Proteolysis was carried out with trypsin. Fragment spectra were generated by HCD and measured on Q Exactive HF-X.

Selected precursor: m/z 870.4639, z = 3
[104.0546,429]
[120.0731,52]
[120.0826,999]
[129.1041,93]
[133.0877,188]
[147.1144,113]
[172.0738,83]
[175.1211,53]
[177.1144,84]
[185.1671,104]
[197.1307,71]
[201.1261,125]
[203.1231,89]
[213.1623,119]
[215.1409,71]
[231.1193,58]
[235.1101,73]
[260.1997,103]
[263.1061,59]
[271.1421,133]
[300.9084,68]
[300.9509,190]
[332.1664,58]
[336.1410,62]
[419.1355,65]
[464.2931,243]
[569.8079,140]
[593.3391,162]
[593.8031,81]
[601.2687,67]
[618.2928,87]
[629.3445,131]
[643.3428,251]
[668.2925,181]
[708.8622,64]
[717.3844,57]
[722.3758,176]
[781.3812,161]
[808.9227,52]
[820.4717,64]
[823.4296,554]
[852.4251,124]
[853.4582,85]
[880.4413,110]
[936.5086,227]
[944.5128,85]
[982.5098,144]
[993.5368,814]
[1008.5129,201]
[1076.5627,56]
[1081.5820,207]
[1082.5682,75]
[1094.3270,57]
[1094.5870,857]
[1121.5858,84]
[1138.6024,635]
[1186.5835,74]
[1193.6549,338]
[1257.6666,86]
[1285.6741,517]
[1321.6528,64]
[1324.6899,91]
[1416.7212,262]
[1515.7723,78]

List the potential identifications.
VLFAGHLDEVGFMVTGITEEGFLK
ID confidence: very strong
Other possibilities: none found

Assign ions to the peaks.
| m/z | ion |
|---|---|
| 120.0826 | F immonium |
| 1094.5870 | y10 |
| 993.5368 | y9 |
| 1138.6024 | b11 |
| 823.4296 | y7 |
| 1285.6741 | b12 |
| 104.0546 | M immonium |
| 1193.6549 | y11 |
| 1416.7212 | b13 |
| 643.3428 | b12++ |
| 464.2931 | y4 |
| 936.5086 | y8 |
| 1081.5820 | b10 |
| 722.3758 | y6 |
| 593.3391 | y5 |
| 982.5098 | b9 |
| 569.8079 | b11++ |
| 201.1261 | internal VT |
| 213.1623 | b2 |
| 147.1144 | y1 |
| 185.1671 | a2 |
| 260.1997 | y2 |
| 129.1041 | y1-H2O |
| 1324.6899 | y12 |
| 203.1231 | internal MV-CO |
| 1515.7723 | b14 |
| 197.1307 | internal IT-H2O |
| 215.1409 | internal IT |
| 708.8622 | b13++ |
| 336.1410 | internal GFM |
| 332.1664 | internal MVT |
| 231.1193 | internal MV |
| 808.9227 | b15++ |
Looks chimeric with: GNVFEAIQVLSQM[+15.9949]MR (2+), giving b2 172.0738, y1 175.1211, b3 271.1421, b6 618.2928, y5 668.2925, y6 781.3812, y8 1008.5129